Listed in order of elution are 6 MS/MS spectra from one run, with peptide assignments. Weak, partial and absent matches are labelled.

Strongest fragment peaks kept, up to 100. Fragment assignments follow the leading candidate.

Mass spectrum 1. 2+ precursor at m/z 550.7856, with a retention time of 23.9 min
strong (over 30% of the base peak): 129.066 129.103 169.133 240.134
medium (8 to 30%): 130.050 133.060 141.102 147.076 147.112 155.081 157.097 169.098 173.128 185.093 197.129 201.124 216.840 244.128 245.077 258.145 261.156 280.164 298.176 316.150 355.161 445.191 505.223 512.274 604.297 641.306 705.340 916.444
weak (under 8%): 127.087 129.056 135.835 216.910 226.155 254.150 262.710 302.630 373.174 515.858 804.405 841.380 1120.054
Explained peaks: y1 +N = 133.06, y2 +K = 261.16, y4 +DE = 505.22, y5 +V = 604.30, y6 +T = 705.34, y7 +V = 804.41, b2 +GA = 129.07, y2-NH3 = 244.13, y3-NH3 = 373.17
Sequence: GAAPVTVDEKN
Est. probability: 0.90
Runners-up: n/a

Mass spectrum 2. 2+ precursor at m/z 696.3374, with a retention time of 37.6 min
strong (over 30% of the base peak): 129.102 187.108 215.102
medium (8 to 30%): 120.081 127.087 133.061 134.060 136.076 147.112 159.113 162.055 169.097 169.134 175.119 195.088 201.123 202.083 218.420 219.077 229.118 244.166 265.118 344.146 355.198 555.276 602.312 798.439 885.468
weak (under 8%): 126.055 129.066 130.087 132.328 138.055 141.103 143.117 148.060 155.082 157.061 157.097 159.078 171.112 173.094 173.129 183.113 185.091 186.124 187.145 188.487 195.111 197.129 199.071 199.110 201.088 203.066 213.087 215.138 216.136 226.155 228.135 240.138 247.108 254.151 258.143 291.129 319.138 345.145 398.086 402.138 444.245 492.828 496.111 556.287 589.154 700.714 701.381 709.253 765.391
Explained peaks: y1 +K = 147.11, y2 +P = 244.17, y4 +AE = 444.25, y6 +GT = 602.31, y7 +V = 701.38, y8 +P = 798.44, y9 +S = 885.47, b2 +DV = 215.10, b3 +E = 344.15, y1-H2O = 129.10, y1-NH3 = 130.09, y2-H2O = 226.16, y3-H2O = 355.20, a2 = 187.11, int(PVG) = 254.15, int(VGT) = 258.14, int(PVGTAE) = 555.28, immonium Y = 136.08
Sequence: DVEYSPVGTAEPK
Est. probability: 0.99
Runners-up: n/a

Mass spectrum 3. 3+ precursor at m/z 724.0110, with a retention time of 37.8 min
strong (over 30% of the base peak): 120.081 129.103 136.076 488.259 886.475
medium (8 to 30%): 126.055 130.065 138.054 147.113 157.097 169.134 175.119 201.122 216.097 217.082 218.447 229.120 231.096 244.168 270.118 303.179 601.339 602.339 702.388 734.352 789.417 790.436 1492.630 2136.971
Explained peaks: y1 +R = 175.12, y3 +GA = 303.18, y5 +AN = 488.26, y6 +L = 601.34, y7 +T = 702.39, y8 +S = 789.42, y9 +P = 886.48, b7 = 734.35, int(NT) = 216.10, int(DT) = 217.08, immonium F = 120.08, immonium Y = 136.08
Sequence: FAKDNTGYGNDTPSTLANGAR
Est. probability: 0.90
Runners-up: n/a

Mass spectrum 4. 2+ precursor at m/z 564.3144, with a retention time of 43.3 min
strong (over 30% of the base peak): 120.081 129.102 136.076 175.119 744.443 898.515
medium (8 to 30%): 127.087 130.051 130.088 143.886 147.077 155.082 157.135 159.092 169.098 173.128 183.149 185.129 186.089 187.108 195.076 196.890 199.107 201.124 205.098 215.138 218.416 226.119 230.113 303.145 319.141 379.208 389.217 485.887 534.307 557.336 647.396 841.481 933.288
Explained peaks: y4 = 534.31, y5 +L = 647.40, y6 +P = 744.44, y7 +P = 841.48, y8 +G = 898.52, b2 +TQ = 230.11, immonium Y = 136.08
Sequence: TQGPPLVYRP
Est. probability: 0.99
Runners-up: n/a

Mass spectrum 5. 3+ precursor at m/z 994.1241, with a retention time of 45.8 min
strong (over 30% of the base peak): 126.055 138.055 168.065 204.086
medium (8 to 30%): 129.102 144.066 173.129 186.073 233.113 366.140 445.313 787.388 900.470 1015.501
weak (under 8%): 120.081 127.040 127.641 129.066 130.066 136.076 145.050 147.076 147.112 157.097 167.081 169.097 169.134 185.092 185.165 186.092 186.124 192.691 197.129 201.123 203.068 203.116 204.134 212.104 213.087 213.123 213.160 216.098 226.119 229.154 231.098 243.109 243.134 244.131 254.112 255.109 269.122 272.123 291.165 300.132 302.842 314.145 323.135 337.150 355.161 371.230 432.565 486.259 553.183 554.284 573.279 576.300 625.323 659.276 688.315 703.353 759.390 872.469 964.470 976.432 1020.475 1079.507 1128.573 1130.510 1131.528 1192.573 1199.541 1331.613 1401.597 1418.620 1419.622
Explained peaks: y2 +VD = 233.11, b3 +KLE = 371.23, b4 +D = 486.26, b5 +S = 573.28, b6 +D = 688.32, b7 +V = 787.39, b8 +I = 900.47, b9 +D = 1015.50, b10 +D = 1130.51, b12 +SN = 1331.61, b13 +S = 1418.62, b11-H2O = 1199.54, b13-NH3 = 1401.60, a7 = 759.39, a8 = 872.47, b13 M+1 = 1419.62
Sequence: KLEDSDVIDDSNSPSSTVTEENNASIVD
Est. probability: 0.90
Runners-up: n/a

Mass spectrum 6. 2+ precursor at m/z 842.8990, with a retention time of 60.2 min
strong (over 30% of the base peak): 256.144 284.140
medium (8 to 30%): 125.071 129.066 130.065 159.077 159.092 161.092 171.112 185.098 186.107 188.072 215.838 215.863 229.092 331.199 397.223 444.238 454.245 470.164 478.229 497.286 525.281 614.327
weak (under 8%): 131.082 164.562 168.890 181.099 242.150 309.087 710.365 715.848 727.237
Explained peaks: y2 +AA = 161.09, y4 +LG = 331.20, y6 +PW = 614.33, b2 +SA = 159.08, a2 = 131.08, immonium W = 159.09
Sequence: SADGSNNNPTLPWLGAA
Est. probability: 0.65
Runners-up: n/a

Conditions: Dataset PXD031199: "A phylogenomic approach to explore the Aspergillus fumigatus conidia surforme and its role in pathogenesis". The sample: material: conidial surface peptides (trypsin shaving); medium: potato dextrose agar. Enzyme: trypsin. These spectra were measured on Q Exactive HF.